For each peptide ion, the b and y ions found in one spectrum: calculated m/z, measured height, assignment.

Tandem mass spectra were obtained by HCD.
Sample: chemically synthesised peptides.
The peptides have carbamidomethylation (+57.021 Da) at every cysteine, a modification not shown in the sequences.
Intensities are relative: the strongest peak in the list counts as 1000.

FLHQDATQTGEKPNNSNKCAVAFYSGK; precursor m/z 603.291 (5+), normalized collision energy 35
	(147.113,306) (y_1)
	(204.134,614) (y_2)
	(227.618,25) (y_4++)
	(261.160,97) (b_2)
	(291.166,1000) (y_3)
	(301.153,44) (y_5++)
	(321.156,306) (b_5++)
	(336.671,24) (y_6++)
	(356.674,126) (b_6++)
	(398.219,444) (b_3)
	(407.198,163) (b_7++)
	(454.230,757) (y_4)
	(471.227,66) (b_8++)
	(485.241,36) (b_13+++)
	(501.739,42) (y_9++)
	(523.255,29) (b_14+++)
	(526.277,182) (b_4)
	(550.262,23) (b_10++)
	(565.787,70) (y_10++)
	(590.280,98) (b_16+++)
	(595.630,90) (y_16+++)
	(601.298,540) (y_5)
	(622.808,28) (y_11++)
	(628.294,48) (b_17+++)
	(641.304,416) (b_5)
	(657.651,96) (y_18+++)
	(666.324,78) (y_12++)
	(672.335,872) (y_6)
	(691.334,247) (y_19+++)
	(712.341,479) (b_6)
	(723.346,64) (y_13++)
	(724.336,70) (b_19+++)
	(771.404,284) (y_7)
	(780.367,49) (y_14++)
	(813.389,149) (b_7)
	(828.894,357) (y_15++)
	(842.441,280) (y_8)
	(892.941,55) (y_16++)
	(941.448,49) (b_8)
	(1002.471,259) (y_9)
	(1036.497,37) (y_19++)
	(1130.566,38) (y_10)

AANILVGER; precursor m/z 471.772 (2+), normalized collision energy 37
	(143.081,303) (b_2)
	(175.119,332) (y_1)
	(257.124,492) (b_3)
	(304.162,27) (y_2)
	(361.183,337) (y_3)
	(370.208,74) (b_4)
	(460.251,700) (y_4)
	(483.293,8) (b_5)
	(573.336,1000) (y_5)
	(582.361,2) (b_6)
	(686.420,212) (y_6)
	(800.462,192) (y_7)
	(871.500,24) (y_8)

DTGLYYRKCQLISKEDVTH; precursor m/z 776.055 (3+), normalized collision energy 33
	(129.066,7) (y_2++)
	(156.077,1000) (y_1)
	(217.082,106) (b_2)
	(257.124,270) (y_2)
	(274.103,139) (b_3)
	(356.193,75) (y_3)
	(387.187,106) (b_4)
	(408.198,23) (y_7++)
	(471.220,56) (y_4)
	(550.251,28) (b_5)
	(579.274,32) (b_9++)
	(600.262,56) (y_5)
	(643.303,66) (b_10++)
	(665.327,12) (y_11++)
	(699.845,47) (b_11++)
	(713.314,12) (b_6)
	(728.357,57) (y_6)
	(729.375,26) (y_12++)
	(756.387,37) (b_12++)
	(807.425,26) (y_13++)
	(815.389,183) (y_7)
	(863.951,25) (b_14++)
	(869.415,24) (b_7)
	(888.957,52) (y_14++)
	(928.472,123) (b_15++)
	(928.473,123) (y_8)
	(970.488,112) (y_15++)
	(985.986,52) (b_16++)
	(997.510,27) (b_8)
	(1027.030,26) (y_16++)
	(1035.520,32) (b_17++)
	(1041.557,26) (y_9)
	(1055.541,78) (y_17++)
	(1086.044,48) (b_18++)